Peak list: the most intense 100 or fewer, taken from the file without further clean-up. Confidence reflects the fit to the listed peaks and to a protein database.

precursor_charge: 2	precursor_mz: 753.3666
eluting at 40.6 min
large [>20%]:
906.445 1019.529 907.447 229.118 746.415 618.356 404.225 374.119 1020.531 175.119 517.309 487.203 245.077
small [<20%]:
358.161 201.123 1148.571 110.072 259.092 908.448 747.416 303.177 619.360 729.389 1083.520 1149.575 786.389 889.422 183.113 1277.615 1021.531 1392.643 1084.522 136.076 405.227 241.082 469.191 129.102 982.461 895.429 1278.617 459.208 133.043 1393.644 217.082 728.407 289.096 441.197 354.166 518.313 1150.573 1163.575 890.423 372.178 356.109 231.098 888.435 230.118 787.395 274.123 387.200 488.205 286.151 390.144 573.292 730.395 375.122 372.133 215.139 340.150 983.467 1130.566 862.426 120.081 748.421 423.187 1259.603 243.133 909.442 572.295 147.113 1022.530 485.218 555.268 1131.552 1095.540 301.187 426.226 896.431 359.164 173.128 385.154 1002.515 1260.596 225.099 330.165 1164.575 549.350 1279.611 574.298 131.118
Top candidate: LDEELC[+57.0215]QTLTQR 0.99
Modifications: carbamidomethylation on C6; Formula: C61H104N18O24S; Share of listed intensity explained: 83%; Cleavages seen: 11 of 11; Precursor neutral mass: 1504.719 Da; Residues whose order the peaks leave open: none
Assignments: y7 at 906.445, y8 at 1019.529, y7 isotope at 907.447, b2 at 229.118, y6 at 746.415, y5 at 618.356, y3 at 404.225, DEE internal at 374.119, y8 isotope at 1020.531, y1 at 175.119, y4 at 517.309, b4 at 487.203, DE internal at 245.077, b3 at 358.161, a2 at 201.123, y9 at 1148.571, EE internal at 259.092, y7 2nd isotope at 908.448, y6 isotope at 747.416, y2 at 303.177, y5 isotope at 619.360, y6-NH3 at 729.389, y9 isotope at 1149.575, y7-NH3 at 889.422, y10 at 1277.615, y8 2nd isotope at 1021.531, y11 at 1392.643, y3 isotope at 405.227, EE-H2O internal at 241.082, b4-H2O at 469.191, y10 isotope at 1278.617, a4 at 459.208, C(cam) immonium at 133.043, y11 isotope at 1393.644, DE-CO internal at 217.082, y6-H2O at 728.407, C[+57.0215]Q internal at 289.096, EEL-H2O internal at 354.166, y4 isotope at 518.313, y9 2nd isotope at 1150.573, y7-NH3 isotope at 890.423, EEL internal at 372.178, DEE-H2O internal at 356.109, EE-CO internal at 231.098, y7-H2O at 888.435, LC[+57.0215] internal at 274.123, y3-NH3 at 387.200, b4 isotope at 488.205, y2-NH3 at 286.151, C[+57.0215]QT internal at 390.144, y6-NH3 isotope at 730.395, DEE internal isotope at 375.122, C[+57.0215]QT-H2O internal at 372.133, TL internal at 215.139, b3-H2O at 340.150, y9-H2O at 1130.566, y6 2nd isotope at 748.421, y10-H2O at 1259.603, EL internal at 243.133, y8 3rd isotope at 1022.530, y9-NH3 at 1131.552, b3 isotope at 359.164, y10-H2O isotope at 1260.596, a3 at 330.165, y10 2nd isotope at 1279.611

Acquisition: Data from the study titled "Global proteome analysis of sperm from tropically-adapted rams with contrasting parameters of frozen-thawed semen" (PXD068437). Sampled organism(s): Ovis aries. The peptides come from proteins digested with trypsin. Recorded on Q Exactive Plus.